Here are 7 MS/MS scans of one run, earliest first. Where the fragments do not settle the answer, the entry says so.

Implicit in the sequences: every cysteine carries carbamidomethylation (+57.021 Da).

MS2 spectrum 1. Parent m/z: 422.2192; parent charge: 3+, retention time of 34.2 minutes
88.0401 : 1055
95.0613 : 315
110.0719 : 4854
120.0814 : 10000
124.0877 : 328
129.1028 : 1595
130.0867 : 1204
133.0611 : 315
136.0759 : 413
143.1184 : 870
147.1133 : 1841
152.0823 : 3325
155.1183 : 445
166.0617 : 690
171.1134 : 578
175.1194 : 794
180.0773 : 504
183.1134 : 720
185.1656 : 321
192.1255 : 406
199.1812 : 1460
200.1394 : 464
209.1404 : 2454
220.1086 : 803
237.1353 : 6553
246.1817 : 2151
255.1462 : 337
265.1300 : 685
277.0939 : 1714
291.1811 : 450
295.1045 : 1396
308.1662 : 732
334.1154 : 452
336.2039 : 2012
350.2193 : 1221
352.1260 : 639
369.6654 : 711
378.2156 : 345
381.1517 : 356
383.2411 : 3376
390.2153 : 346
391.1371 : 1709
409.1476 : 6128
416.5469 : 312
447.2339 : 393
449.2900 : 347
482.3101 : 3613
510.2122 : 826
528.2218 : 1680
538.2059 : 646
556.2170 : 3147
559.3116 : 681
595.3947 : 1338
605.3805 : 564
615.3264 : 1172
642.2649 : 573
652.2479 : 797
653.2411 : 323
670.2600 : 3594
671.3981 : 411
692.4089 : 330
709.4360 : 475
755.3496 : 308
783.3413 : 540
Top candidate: [Acetyl]-HDGGFNIVHVK 90%
Intensity explained: 81%
Bond coverage: 10 of 10
Observed mass: 1263.636 Da
Peak annotations: 88.0401 -> immonium D, 110.0719 -> immonium H, 120.0814 -> immonium F, 129.1028 -> y1-H2O, 130.0867 -> y1-NH3, 147.1133 -> y1, 152.0823 -> a1, 180.0773 -> b1, 192.1255 -> y3(2+), 209.1404 -> internal-VH-CO, 237.1353 -> internal-VH, 246.1817 -> y2, 277.0939 -> b2-H2O, 295.1045 -> b2, 334.1154 -> b3-H2O, 336.2039 -> internal-VHV, 350.2193 -> internal-IVH, 352.1260 -> b3, 381.1517 -> a4, 383.2411 -> y3, 391.1371 -> b4-H2O, 409.1476 -> b4, 416.5469 -> precursor-NH3(3+), 449.2900 -> internal-IVHV, 482.3101 -> y4, 528.2218 -> a5, 538.2059 -> b5-H2O, 556.2170 -> b5, 595.3947 -> y5, 642.2649 -> a6, 652.2479 -> b6-H2O, 670.2600 -> b6, 692.4089 -> y6-NH3, 709.4360 -> y6, 755.3496 -> a7, 783.3413 -> b7

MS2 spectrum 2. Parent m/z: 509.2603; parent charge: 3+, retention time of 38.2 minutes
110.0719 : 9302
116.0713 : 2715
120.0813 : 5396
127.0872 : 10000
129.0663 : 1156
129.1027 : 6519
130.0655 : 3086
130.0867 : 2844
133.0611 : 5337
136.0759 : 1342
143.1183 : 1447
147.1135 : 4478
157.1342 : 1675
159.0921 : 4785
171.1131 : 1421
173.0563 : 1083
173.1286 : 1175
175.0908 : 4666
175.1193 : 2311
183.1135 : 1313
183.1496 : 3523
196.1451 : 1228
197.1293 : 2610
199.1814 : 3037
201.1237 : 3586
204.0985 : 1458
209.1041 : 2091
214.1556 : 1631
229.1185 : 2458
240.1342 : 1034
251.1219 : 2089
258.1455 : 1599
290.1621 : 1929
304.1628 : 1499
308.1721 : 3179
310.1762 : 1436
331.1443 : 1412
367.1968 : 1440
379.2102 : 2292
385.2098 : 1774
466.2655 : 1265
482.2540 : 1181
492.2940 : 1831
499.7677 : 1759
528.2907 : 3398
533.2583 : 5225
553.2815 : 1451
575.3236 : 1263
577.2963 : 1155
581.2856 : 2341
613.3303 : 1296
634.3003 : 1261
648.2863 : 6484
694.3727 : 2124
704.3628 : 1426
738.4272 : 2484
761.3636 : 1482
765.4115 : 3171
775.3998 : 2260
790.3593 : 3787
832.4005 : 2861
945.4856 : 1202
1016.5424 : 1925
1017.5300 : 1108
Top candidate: AMGIHAIAIDGGE[Methyl]EK 80% or AMGIHAIAIDGGEE[Methyl]K 5%
Observed mass: 1524.759 Da
Peak annotations under the best match: 110.0719 -> immonium H, 129.1027 -> y1-H2O, 130.0867 -> y1-NH3, 147.1135 -> y1, 175.0908 -> a2, 258.1455 -> y2-H2O, 308.1721 -> internal-GIH, 379.2102 -> internal-GIHA, 499.7677 -> y10-H2O(2+), 533.2583 -> y5, 577.2963 -> y11(2+), 581.2856 -> b6, 648.2863 -> y6, 694.3727 -> b7, 761.3636 -> y7, 765.4115 -> b8, 832.4005 -> y8, 945.4856 -> y9, 1016.5424 -> y10

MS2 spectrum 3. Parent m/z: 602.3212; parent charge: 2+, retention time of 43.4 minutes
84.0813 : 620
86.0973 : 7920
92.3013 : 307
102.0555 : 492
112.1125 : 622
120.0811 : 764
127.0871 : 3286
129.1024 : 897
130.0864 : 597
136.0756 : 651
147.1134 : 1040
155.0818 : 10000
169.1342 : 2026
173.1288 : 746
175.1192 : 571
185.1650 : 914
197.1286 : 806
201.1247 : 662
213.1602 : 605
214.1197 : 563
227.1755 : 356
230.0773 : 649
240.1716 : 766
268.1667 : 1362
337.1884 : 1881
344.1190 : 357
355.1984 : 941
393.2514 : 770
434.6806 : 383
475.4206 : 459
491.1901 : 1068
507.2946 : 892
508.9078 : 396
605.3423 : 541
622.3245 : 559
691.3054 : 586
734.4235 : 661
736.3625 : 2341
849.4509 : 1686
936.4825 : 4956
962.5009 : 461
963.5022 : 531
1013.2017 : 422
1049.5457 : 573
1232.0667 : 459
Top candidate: [Delta:H(2)C(2)]-AGISLNDNFVK 85%
Intensity explained: 77%
Bond coverage: 8 of 10
Observed mass: 1202.628 Da
Peak annotations: 84.0813 -> immonium K-NH3, 86.0973 -> immonium L/I, 120.0811 -> immonium F, 127.0871 -> a2, 129.1024 -> y1-H2O, 130.0864 -> y1-NH3, 147.1134 -> y1, 155.0818 -> b2, 173.1288 -> internal-IS-CO, 201.1247 -> internal-IS, 230.0773 -> internal-ND, 240.1716 -> a3, 268.1667 -> b3, 337.1884 -> b4-H2O, 344.1190 -> internal-NDN, 355.1984 -> b4, 393.2514 -> y3, 491.1901 -> internal-NDNF, 507.2946 -> y4, 622.3245 -> y5, 736.3625 -> y6, 849.4509 -> y7, 936.4825 -> y8

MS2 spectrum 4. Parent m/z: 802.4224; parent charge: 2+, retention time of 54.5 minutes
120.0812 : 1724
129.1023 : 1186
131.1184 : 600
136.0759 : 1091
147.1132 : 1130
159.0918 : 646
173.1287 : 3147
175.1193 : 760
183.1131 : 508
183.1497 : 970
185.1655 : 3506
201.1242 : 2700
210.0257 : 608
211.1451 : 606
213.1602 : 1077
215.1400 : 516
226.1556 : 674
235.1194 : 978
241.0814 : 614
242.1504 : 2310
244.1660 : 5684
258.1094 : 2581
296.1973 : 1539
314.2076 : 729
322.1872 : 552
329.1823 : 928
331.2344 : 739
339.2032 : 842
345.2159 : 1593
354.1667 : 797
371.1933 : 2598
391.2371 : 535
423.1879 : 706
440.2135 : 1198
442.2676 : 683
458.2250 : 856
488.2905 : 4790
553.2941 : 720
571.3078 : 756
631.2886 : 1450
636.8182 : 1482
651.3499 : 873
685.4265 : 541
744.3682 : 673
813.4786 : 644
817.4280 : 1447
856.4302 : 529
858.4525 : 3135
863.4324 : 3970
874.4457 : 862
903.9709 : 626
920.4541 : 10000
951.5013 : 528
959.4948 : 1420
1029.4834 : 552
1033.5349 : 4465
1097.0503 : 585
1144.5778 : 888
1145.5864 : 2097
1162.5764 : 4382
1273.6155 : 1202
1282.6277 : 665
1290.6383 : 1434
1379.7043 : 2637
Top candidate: LSIQELGPS[Formyl]YPFPK 90%
Intensity explained: 65%
Bond coverage: 11 of 13
Observed mass: 1602.830 Da
Peak annotations: 120.0812 -> immonium F, 129.1023 -> y1-H2O, 136.0759 -> immonium Y, 147.1132 -> y1, 173.1287 -> a2, 183.1131 -> b2-H2O, 201.1242 -> b2, 226.1556 -> y2-H2O, 242.1504 -> internal-IQ, 244.1660 -> y2, 258.1094 -> internal-QE, 296.1973 -> b3-H2O, 314.2076 -> b3, 329.1823 -> internal-SIQ, 371.1933 -> internal-IQE, 391.2371 -> y3, 442.2676 -> b4, 458.2250 -> internal-SIQE, 488.2905 -> y4, 553.2941 -> b5-H2O, 571.3078 -> b5, 636.8182 -> y11-H2O(2+), 651.3499 -> y5, 863.4324 -> y7, 920.4541 -> y8, 1033.5349 -> y9, 1144.5778 -> y10-H2O, 1162.5764 -> y10, 1273.6155 -> y11-NH3, 1290.6383 -> y11

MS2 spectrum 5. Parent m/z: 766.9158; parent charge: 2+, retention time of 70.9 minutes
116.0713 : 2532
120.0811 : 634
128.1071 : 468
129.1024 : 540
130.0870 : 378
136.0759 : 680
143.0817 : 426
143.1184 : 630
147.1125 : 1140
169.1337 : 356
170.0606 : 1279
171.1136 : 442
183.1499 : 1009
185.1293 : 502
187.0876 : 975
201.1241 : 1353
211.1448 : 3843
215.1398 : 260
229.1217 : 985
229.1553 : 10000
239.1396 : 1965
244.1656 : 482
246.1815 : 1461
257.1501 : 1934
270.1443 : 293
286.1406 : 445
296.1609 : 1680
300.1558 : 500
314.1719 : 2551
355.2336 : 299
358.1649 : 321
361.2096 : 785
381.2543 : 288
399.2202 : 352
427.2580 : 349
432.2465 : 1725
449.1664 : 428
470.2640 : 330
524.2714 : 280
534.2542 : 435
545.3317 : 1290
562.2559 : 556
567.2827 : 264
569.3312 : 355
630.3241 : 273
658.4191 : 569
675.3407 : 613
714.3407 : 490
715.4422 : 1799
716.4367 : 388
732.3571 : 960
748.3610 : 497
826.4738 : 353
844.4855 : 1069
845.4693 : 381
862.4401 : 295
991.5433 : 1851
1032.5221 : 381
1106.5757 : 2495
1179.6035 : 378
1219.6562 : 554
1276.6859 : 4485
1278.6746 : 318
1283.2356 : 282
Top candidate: [Acetyl]-TIGLDFEGLIADVK 55%
Observed mass: 1531.817 Da
Peak annotations: 116.0713 -> a1, 120.0811 -> immonium F, 129.1024 -> y1-H2O, 130.0870 -> y1-NH3, 143.1184 -> internal-IG-CO, 147.1125 -> y1, 171.1136 -> internal-IG, 185.1293 -> internal-IA, 229.1553 -> a2, 239.1396 -> b2-H2O, 246.1815 -> y2, 257.1501 -> b2, 286.1406 -> internal-GLD, 296.1609 -> b3-H2O, 300.1558 -> internal-EGL, 314.1719 -> b3, 355.2336 -> internal-GLIA, 361.2096 -> y3, 427.2580 -> b4, 432.2465 -> y4, 449.1664 -> internal-DFEG, 524.2714 -> b5-H2O, 545.3317 -> y5, 630.3241 -> y12-NH3(2+), 658.4191 -> y6, 715.4422 -> y7, 826.4738 -> y8-H2O, 844.4855 -> y8, 991.5433 -> y9, 1106.5757 -> y10, 1219.6562 -> y11, 1276.6859 -> y12

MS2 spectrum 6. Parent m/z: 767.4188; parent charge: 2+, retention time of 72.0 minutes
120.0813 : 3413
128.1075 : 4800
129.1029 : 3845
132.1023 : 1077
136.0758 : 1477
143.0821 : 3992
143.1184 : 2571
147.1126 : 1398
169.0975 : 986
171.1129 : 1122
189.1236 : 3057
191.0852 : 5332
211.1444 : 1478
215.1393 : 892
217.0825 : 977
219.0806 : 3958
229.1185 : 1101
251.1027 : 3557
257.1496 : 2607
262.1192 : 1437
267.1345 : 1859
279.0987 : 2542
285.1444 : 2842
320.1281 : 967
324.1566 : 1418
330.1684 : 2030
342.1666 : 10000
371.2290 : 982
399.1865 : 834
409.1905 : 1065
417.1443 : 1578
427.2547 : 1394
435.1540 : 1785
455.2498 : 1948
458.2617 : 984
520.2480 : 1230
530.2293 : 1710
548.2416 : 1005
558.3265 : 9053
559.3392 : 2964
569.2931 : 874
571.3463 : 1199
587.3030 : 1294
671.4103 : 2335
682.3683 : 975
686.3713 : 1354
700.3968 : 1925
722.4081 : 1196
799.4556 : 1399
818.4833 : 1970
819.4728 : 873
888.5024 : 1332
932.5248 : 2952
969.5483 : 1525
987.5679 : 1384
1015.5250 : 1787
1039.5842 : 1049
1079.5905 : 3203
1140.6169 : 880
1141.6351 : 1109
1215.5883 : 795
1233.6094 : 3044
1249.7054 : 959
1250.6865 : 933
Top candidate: [Acetyl]-LEGLFNFLPATAAK 85%
Intensity explained: 43%
Bond coverage: 8 of 13
Observed mass: 1532.823 Da
Peak annotations: 120.0813 -> immonium F, 128.1075 -> a1, 129.1029 -> y1-H2O, 147.1126 -> y1, 257.1496 -> a2, 267.1345 -> b2-H2O, 285.1444 -> b2, 324.1566 -> b3-H2O, 342.1666 -> b3, 409.1905 -> internal-FNF, 427.2547 -> a4, 455.2498 -> b4, 558.3265 -> y6, 671.4103 -> y7, 818.4833 -> y8, 932.5248 -> y9, 1079.5905 -> y10, 1249.7054 -> y12

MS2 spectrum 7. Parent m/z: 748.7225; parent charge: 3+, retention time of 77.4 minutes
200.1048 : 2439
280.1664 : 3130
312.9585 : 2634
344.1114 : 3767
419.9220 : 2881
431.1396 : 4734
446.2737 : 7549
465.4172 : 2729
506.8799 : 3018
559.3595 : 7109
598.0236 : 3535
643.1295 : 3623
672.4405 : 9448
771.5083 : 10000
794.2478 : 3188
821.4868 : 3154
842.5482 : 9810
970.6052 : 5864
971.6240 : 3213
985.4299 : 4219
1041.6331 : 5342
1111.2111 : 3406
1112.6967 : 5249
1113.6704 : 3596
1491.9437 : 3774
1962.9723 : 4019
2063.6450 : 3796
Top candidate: [Acetyl]-ADDSPVTAADFAAQAVLISALR 85%
Intensity explained: 60%
Bond coverage: 11 of 21
Observed mass: 2243.146 Da
Peak annotations: 200.1048 -> internal-AQ, 344.1114 -> b3, 431.1396 -> b4, 446.2737 -> y4, 559.3595 -> y5, 672.4405 -> y6, 771.5083 -> y7, 842.5482 -> y8, 970.6052 -> y9, 985.4299 -> b10, 1041.6331 -> y10, 1112.6967 -> y11

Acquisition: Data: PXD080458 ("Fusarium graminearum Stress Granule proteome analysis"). The sample derives from Fusarium graminearum. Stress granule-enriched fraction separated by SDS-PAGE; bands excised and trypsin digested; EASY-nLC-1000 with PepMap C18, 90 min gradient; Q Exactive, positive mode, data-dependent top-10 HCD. Conditions of this sample: extract: stress granule-enriched fraction. For digestion, trypsin was used. Instrument used: Q Exactive.